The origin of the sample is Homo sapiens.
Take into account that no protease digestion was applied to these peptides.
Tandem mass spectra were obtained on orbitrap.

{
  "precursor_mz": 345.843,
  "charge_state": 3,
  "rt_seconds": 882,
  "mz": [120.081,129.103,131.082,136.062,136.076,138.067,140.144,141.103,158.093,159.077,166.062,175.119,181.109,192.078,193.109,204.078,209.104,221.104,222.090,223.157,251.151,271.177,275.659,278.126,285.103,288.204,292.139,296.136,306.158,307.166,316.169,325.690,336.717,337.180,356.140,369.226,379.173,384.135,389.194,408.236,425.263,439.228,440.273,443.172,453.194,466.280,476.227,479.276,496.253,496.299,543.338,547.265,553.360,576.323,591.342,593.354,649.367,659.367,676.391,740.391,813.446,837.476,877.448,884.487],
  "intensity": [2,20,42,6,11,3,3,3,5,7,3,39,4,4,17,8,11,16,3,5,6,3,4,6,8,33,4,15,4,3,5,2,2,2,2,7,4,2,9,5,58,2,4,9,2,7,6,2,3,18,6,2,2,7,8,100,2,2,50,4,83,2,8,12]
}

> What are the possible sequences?
SAHM[+15.9949]PAHLR
Confidence: 0.99

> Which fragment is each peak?
- 131.082: a2
- 158.093: y1-NH3
- 159.077: b2
- 175.119: y1
- 181.109: int(AH-CO)
- 209.104: int(AH)
- 222.090: b4^2+
- 223.157: int(HL-CO)
- 251.151: int(HL)
- 271.177: y2-NH3
- 278.126: b3-H2O
- 285.103: int(HM[+15.9949])
- 288.204: y2
- 296.136: b3
- 306.158: int(PAH)
- 356.140: int(AHM[+15.9949])
- 379.173: b4-CH4SO
- 408.236: y3-NH3
- 425.263: y3
- 439.228: y7^2+
- 443.172: b4
- 453.194: int(AHM[+15.9949]P)
- 476.227: b5-CH4SO
- 479.276: y4-NH3
- 496.299: y4
- 547.265: b6-CH4SO
- 576.323: y5-NH3
- 593.354: y5
- 676.391: y6-CH4SO
- 740.391: y6
- 813.446: y7-CH4SO
- 877.448: y7
- 884.487: y8-CH4SO

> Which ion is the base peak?
It is y5 at m/z 593.354: the last 5 residues (PAHLR), charge 1+.

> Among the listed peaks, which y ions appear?
y1, y2, y3, y4, y5, y6 and y7.